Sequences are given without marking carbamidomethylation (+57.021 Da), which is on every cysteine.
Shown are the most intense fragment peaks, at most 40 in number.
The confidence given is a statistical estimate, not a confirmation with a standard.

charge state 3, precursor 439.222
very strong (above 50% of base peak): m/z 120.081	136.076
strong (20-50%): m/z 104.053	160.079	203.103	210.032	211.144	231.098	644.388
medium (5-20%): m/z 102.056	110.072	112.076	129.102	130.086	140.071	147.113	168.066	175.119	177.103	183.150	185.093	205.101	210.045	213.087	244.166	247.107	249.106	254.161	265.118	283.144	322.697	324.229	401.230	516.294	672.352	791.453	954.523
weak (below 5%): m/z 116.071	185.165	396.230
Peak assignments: y1 147.113, y2 244.166, y5 644.388, y5++ 322.697, y6 791.453, y6++ 396.230, y7 954.523, y1-H2O 129.102, y1-NH3 130.086, a2 205.101, internal TE-CO 203.103, internal TE-H2O 213.087, internal TE 231.098, internal PR 254.161, internal FPR 401.230, imm E 102.056, imm M 104.053, imm F 120.081, imm Y 136.076
Sequence: MTEYFPRFPK, probability 99%
Modified residues: none
Explained intensity: 62%
Backbone bonds with an ion: 5 of 9
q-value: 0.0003

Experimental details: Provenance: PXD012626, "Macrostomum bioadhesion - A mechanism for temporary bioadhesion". The sample was taken from Macrostomum lignano. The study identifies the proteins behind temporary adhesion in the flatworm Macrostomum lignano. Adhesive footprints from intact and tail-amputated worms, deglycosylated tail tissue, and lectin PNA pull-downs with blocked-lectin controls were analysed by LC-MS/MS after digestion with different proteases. Digestion protease: trypsin. Instrument: Q Exactive (fragmentation by HCD).